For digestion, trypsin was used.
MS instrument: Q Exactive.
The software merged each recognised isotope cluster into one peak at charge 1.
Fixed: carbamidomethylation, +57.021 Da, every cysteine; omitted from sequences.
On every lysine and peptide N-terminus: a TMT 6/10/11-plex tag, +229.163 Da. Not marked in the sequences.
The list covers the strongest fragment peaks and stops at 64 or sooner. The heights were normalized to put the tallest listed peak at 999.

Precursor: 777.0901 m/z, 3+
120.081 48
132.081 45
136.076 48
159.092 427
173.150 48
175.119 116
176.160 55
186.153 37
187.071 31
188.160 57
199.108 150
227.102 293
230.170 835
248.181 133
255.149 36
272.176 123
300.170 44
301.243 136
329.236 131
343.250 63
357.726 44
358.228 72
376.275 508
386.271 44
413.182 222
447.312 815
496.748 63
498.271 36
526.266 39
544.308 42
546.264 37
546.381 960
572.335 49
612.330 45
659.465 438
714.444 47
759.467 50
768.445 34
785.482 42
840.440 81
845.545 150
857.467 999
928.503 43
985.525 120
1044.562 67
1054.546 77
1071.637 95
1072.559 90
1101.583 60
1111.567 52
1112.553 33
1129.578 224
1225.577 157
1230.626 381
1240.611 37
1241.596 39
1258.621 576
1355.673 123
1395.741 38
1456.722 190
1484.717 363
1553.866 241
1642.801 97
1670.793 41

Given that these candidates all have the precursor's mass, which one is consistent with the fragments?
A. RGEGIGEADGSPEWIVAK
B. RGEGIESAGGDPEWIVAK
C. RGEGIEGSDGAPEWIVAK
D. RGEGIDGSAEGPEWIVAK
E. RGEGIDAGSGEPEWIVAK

RGEGIDAGSGEPEWIVAK, choice E.

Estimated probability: 99%
Annotated peaks: 159.092 -> W immonium | 187.071 -> internal GE | 199.108 -> internal EP-CO | 227.102 -> internal EP | 230.170 -> intact tag | 272.176 -> internal WI-CO | 300.170 -> internal WI | 376.275 -> y1 | 386.271 -> b1 | 413.182 -> internal PEW | 447.312 -> y2 | 526.266 -> internal PEWI | 546.381 -> y3 | 572.335 -> b3 | 612.330 -> b4-NH3 | 659.465 -> y4 | 840.440 -> b6-NH3 | 845.545 -> y5 | 857.467 -> b6 | 928.503 -> b7 | 985.525 -> b8 | 1044.562 -> a9 | 1054.546 -> b9-H2O | 1071.637 -> y7 | 1072.559 -> b9 | 1101.583 -> a10 | 1111.567 -> b10-H2O | 1112.553 -> b10-NH3 | 1129.578 -> b10 | 1230.626 -> a11 | 1240.611 -> b11-H2O | 1241.596 -> b11-NH3 | 1258.621 -> b11 | 1355.673 -> b12 | 1456.722 -> a13 | 1484.717 -> b13 | 1642.801 -> a14 | 1670.793 -> b14